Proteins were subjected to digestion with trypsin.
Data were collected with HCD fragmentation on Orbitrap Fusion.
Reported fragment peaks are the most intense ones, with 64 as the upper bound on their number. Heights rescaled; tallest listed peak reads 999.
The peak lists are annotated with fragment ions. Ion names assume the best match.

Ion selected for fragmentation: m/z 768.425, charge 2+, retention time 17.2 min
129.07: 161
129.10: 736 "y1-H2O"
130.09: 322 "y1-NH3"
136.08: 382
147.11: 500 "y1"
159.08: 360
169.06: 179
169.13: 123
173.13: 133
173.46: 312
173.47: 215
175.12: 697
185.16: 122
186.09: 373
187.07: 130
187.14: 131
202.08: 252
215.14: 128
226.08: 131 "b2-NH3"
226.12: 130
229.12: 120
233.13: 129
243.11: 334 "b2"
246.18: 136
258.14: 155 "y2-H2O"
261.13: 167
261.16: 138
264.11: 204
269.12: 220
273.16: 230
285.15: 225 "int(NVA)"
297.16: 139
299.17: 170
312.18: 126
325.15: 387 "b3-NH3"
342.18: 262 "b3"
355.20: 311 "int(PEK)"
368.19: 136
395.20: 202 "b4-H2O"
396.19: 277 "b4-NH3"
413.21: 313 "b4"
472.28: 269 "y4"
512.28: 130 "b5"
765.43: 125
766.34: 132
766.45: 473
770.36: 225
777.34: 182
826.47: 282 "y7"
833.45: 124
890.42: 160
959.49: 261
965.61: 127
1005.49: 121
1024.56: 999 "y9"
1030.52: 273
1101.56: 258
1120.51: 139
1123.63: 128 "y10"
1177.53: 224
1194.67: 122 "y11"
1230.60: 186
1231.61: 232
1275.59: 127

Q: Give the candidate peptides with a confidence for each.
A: QNVAVPTPEKPVEK
Match confidence: 0.99

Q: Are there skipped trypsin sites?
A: It has none.

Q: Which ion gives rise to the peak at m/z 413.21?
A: The peak at m/z 413.21 is b4: the first 4 residues (QNVA), charge 1+.

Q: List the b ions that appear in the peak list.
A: b2, b3, b4 and b5.

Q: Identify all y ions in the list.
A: y1, y4, y7, y9, y10 and y11.